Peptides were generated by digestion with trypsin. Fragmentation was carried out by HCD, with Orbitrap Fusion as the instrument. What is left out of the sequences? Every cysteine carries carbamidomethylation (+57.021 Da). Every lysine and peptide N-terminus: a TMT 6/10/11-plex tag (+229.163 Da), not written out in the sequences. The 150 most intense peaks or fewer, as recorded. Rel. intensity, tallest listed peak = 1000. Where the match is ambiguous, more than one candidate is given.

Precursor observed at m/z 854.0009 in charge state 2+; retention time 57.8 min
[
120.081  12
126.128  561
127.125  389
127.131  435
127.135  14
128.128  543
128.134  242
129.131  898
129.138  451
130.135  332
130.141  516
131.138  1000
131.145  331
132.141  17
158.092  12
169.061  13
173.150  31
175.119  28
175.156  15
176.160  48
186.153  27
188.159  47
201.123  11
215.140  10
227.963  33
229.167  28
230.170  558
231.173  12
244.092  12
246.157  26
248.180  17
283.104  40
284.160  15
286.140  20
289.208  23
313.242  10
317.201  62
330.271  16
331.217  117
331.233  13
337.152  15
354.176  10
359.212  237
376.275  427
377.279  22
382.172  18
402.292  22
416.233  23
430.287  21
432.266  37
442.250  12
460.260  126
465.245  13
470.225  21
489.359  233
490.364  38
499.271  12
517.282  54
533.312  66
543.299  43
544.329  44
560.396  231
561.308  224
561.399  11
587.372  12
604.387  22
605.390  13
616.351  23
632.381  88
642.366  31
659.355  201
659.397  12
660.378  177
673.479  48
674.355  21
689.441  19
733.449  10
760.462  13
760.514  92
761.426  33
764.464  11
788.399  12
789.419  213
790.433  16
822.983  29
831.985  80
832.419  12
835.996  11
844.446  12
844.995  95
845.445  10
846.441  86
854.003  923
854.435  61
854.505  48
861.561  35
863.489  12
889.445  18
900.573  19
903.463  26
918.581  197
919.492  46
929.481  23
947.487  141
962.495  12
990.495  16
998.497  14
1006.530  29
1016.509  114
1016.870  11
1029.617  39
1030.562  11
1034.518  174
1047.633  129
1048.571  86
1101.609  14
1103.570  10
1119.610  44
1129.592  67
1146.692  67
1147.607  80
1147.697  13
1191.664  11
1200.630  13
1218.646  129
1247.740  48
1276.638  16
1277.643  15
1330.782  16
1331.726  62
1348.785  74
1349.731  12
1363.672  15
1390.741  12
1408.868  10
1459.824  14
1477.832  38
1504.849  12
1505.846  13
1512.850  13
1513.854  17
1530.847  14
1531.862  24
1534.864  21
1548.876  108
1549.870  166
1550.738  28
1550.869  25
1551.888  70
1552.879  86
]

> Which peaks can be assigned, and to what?
376.275 (y1) | 489.359 (y2) | 560.396 (y3) | 673.479 (y4) | 760.514 (y5) | 861.561 (y6) | 918.581 (y7) | 1047.633 (y8) | 1146.692 (y9) | 1247.740 (y10) | 1348.785 (y11) | 359.212 (b1) | 460.260 (b2) | 561.308 (b3) | 660.378 (b4) | 789.419 (b5) | 846.441 (b6) | 947.487 (b7) | 1034.518 (b8) | 1147.607 (b9) | 1218.646 (b10) | 1331.726 (b11) | 900.573 (y7-18) | 1029.617 (y8-18) | 1330.782 (y11-18) | 442.250 (b2-18) | 543.299 (b3-18) | 642.366 (b4-18) | 929.481 (b7-18) | 1016.509 (b8-18) | 1129.592 (b9-18) | 1200.630 (b10-18) | 331.217 (a1) | 432.266 (a2) | 533.312 (a3) | 632.381 (a4) | 761.426 (a5) | 919.492 (a7) | 1006.530 (a8) | 1119.610 (a9) | 844.995 (precursor-18^2+) | 854.003 (precursor^2+) | 201.123 (int TV) | 286.140 (int VEG) | 230.170 (whole tag) | 126.128 (reporter ion) | 127.125 (reporter ion) | 127.131 (reporter ion) | 127.135 (reporter ion) | 128.128 (reporter ion) | 128.134 (reporter ion) | 129.131 (reporter ion) | 129.138 (reporter ion) | 130.135 (reporter ion) | 130.141 (reporter ion) | 131.138 (reporter ion) | 131.145 (reporter ion) | 132.141 (reporter ion 13C) | 231.173 (whole tag 13C) | 377.279 (y1 13C) | 490.364 (y2 13C) | 561.399 (y3 13C) | 854.505 (precursor^2+ 13C) | 1147.697 (y9 13C)

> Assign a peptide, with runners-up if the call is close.
ETTVEGTSIALK (99%)

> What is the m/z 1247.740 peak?
The ion y10 accounts for m/z 1247.740: the last 10 residues (TVEGTSIALK), charge 1+.

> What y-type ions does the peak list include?
y1, y2, y3, y4, y5, y6, y7, y8, y9, y10 and y11.

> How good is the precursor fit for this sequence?
With a calculated m/z of 854.0007, the error comes to +0.3 ppm.